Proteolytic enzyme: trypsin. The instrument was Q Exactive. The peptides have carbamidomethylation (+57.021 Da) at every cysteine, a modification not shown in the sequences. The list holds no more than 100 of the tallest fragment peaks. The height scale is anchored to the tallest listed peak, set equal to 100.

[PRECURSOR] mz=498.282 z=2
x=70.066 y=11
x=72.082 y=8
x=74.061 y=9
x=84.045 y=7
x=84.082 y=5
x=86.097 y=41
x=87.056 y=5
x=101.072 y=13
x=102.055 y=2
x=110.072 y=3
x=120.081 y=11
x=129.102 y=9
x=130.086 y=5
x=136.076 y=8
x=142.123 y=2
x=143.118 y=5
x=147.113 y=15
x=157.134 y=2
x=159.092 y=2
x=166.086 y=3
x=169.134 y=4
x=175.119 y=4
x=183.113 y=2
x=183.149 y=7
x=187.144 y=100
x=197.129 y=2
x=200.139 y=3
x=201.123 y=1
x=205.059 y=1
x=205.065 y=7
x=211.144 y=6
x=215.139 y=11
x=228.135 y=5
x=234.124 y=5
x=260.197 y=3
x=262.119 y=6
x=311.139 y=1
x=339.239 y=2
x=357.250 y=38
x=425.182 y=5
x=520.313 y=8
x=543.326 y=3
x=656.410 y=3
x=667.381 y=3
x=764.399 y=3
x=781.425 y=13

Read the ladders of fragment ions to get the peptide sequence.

Since the precursor at m/z 498.282 has charge 2+, its neutral mass is 994.549 Da.

Beginning at water plus a proton (19.018), read the y ions from the C-terminus:
y1 147.113: +128.095 = K
y2 260.197: +113.084 = L/I
y3 357.250: +97.053 = P
y4 520.313: +163.063 = Y
y5 667.381: +147.068 = F
y6 781.425: +114.044 = N
Remainder from the last y ion to MH+: 214.13 = perhaps L/I + T (order unknown)

That gives [214.13]NFYPLK; these steps do not settle the rest. Leu and Ile weigh the same, so both are written L.

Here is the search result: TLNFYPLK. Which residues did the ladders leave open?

Gap 214.13 -> TL (214.132)
Its calculated mass is 994.549 Da, and the precursor gives 994.549.

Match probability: 0.99
Matched peaks:
147.113: y_1 +K
260.197: y_2 +L
357.250: y_3 +P
520.313: y_4 +Y
667.381: y_5 +F
781.425: y_6 +N
215.139: b_2 +TL
129.102: y_1-H2O
130.086: y_1-NH3
339.239: y_3-H2O
764.399: y_6-NH3
197.129: b_2-H2O
74.061: a_1
187.144: a_2
183.149: internal PL-CO
200.139: internal LN-CO
211.144: internal PL
228.135: internal LN
234.124: internal NF-CO
262.119: internal NF
311.139: internal FY
425.182: internal NFY
70.066: imm P
84.082: imm K-NH3
86.097: imm L/I
87.056: imm N
120.081: imm F
136.076: imm Y